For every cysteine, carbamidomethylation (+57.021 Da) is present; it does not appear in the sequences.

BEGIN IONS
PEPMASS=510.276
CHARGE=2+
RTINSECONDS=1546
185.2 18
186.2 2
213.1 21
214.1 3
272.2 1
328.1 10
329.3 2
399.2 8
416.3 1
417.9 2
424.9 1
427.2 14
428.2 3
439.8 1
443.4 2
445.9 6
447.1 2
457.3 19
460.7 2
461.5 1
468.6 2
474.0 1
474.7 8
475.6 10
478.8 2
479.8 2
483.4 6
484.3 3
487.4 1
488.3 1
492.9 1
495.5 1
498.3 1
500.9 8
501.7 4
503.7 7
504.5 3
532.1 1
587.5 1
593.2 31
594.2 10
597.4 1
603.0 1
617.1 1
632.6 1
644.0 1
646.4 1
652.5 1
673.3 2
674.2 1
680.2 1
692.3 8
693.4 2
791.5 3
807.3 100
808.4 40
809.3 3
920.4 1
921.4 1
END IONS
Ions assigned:
- y5, 593.2
- y6 +V, 692.3
- y7 +D, 807.3
- b2 +VI, 213.1
- b3 +D, 328.1
- b4 +V, 427.2
- a2, 185.2
- a4, 399.2
- b4 isotope, 428.2
- y5 isotope, 594.2
- y6 isotope, 693.4
- y7 isotope, 808.4
Best match: VIDVPGYEK (98%)
Share of listed intensity explained: 67%; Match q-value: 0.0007

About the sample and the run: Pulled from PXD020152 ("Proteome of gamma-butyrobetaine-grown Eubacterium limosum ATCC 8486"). This one is from Eubacterium limosum. Recorded for this sample: strain: ATCC 8486; genome: CP019962.1; material: cells; treatment: gamma-butyrobetaine as growth substrate; dose: 50 mM; medium: defined anaerobic low salt medium. Digestion was done with trypsin. Instrument used: Orbitrap Fusion. Fragment m/z values are accurate only to about 0.5.